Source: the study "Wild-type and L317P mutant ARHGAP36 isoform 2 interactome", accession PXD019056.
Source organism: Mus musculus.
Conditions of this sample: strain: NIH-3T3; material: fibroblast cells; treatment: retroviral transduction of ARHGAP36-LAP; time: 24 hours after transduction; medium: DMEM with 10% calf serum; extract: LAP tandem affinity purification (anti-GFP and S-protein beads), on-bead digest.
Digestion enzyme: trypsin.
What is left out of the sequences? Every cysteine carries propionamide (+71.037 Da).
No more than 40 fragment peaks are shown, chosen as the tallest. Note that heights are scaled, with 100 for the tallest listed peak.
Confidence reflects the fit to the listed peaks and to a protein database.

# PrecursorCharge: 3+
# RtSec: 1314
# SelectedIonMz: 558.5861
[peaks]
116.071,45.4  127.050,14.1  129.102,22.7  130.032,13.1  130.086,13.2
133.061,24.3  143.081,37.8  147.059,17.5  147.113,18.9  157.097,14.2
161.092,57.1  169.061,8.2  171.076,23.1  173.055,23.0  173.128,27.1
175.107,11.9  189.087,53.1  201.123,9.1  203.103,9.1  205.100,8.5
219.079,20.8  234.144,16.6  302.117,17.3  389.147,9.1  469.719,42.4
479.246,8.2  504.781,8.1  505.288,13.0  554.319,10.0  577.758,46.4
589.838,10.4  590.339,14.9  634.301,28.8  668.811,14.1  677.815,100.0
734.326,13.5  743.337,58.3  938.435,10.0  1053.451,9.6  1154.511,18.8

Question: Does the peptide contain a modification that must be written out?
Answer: No modification to report.

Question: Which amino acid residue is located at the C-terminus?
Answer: Lysine, K.

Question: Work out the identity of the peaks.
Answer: 147.11 (y1 +K) | 234.14 (y2 +S) | 161.09 (y3++ +S) | 479.25 (y5 +TG) | 938.44 (y8 +CRE) | 469.72 (y8++) | 1154.51 (y10 +TD) | 577.76 (y10++) | 634.30 (y11++ +I) | 677.82 (y12++ +S) | 743.34 (y13++ +M) | 189.09 (b2 +ST) | 129.10 (y1-H2O) | 130.09 (y1-NH3) | 668.81 (y12-H2O++) | 734.33 (y13-H2O++) | 171.08 (b2-H2O) | 302.12 (b3-H2O) | 389.15 (b4-H2O) | 173.13 (internal SI-CO) | 201.12 (internal SI) | 219.08 (internal MS)

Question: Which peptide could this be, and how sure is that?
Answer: STMSITDCRETGSSK, 99%

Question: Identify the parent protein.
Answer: Ribonuclease pancreatic (RNASE1, P61823, Bos taurus), residues 103 to 117.

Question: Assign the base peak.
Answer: That peak, m/z 677.815, is y12++: the last 12 residues (SITDCRETGSSK), charge 2+.